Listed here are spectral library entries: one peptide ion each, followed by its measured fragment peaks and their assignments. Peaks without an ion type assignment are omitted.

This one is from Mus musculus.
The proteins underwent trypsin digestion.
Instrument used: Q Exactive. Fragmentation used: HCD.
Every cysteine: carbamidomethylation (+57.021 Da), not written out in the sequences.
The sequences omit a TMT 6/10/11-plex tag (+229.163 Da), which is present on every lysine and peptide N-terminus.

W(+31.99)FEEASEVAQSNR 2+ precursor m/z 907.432
230.170 | 100% [intact tag]
448.240 | 81% [b_1]
853.393 | 50% [b_4]
175.119 | 42% [y_1]
420.245 | 39% [a_1]
674.359 | 37% [y_6]
924.431 | 31% [b_5]
961.470 | 30% [y_9]
724.350 | 29% [b_3]
1140.505 | 27% [b_7]
567.314 | 27% [a_2]
595.308 | 21% [b_2]
158.093 | 19% [y_1-NH3]
575.289 | 19% [y_5]
1090.515 | 17% [y_10]
272.136 | 17% [y_2-NH3]
993.452 | 16% [b_6-H2O]
1011.464 | 16% [b_6]
898.924 | 15% [p-NH3++]
696.355 | 15% [a_3]
1366.627 | 14% [y_12]
890.433 | 14% [y_8]
825.400 | 13% [a_4]
1122.493 | 12% [b_7-H2O]
359.168 | 12% [y_3-NH3]
376.195 | 11% [y_3]
898.424 | 9% [p-H2O++]
1311.624 | 9% [b_9 iso1]
1112.511 | 9% [a_7]
504.253 | 9% [y_4]
112.087 | 9% [R-NH3 immonium]
200.103 | 8% [int(AQ)]
1219.557 | 8% [y_11]
102.056 | 8% [E immonium]
202.083 | 7% [int(SN)]
1310.613 | 7% [b_9]
1239.574 | 6% [b_8]
P(correct): 90%